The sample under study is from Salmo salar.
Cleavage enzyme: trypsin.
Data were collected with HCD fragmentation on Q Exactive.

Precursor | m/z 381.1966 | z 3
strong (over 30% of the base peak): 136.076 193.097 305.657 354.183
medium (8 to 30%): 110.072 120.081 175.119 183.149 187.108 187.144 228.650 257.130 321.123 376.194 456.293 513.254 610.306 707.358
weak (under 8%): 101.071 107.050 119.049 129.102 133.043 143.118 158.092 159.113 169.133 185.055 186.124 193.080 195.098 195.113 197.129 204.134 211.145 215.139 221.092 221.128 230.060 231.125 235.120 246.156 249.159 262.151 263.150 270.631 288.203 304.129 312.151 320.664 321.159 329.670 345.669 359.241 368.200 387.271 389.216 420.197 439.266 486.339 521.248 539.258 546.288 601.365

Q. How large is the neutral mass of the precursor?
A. 1140.568 Da, which is the difference m/z − 1.00728 multiplied by 3.

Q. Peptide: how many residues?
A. The peptide is 10 residues long.

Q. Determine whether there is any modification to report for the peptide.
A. Modifications to report: none.

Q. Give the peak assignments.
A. 136.076 = immonium Y; 354.183 = y6(2+); 193.097 = a2; 305.657 = y5(2+); 187.144 = int. TL-28; 610.306 = y5; 257.130 = y4(2+); 175.119 = y1; 707.358 = y6; 110.072 = immonium H; 513.254 = y4; 376.194 = y3; 183.149 = int. LP-28; 221.092 = b2; 197.129 = int. TL-18; 235.120 = int. PH; 211.145 = int. LP; 215.139 = int. TL; 158.092 = y1-17; 195.113 = int. PP; 345.669 = y6-17(2+); 262.151 = y2; 304.129 = b3-18

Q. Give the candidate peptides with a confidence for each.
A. GYTLPPHNSR
Probability: 0.99

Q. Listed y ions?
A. y1, y2, y3, y4, y5 and y6.